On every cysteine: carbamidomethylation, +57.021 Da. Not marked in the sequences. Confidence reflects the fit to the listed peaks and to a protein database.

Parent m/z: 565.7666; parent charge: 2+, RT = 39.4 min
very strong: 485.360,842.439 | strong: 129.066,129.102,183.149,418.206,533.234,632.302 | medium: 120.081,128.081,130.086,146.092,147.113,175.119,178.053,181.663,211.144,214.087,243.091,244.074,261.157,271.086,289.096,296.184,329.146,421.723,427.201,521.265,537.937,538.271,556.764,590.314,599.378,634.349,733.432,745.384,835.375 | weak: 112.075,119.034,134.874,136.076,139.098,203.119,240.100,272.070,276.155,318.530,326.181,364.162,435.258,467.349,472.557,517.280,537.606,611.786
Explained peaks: y1+ (175.119), y4+ (418.206), y5+ (533.234), y6+ (632.302), y7+ (745.384), y8+ (842.439), y8++ (421.723), b2+ (289.096), b2-H2O+ (271.086), b2-NH3+ (272.070), parent-H2O++ (556.764), int. AG (129.066), int. PI-CO (183.149), int. PI (211.144)
Candidate sequences:
- QCPIVDAGDR | firm
Mods: only the fixed ones; Formula: C45H75N15O17S; Calculated mass: 1129.5186 Da; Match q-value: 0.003; Source protein: DNA-directed RNA polymerase subunit beta (rpoB, P9WGY9); Species: Mycobacterium tuberculosis; Stretches of unproven order: Q1-C2, A7-D9

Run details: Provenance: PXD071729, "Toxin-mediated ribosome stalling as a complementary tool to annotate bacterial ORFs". This sample is of Mycobacterium tuberculosis H37Rv origin. The proteins underwent trypsin digestion. The spectra were recorded on Orbitrap Eclipse.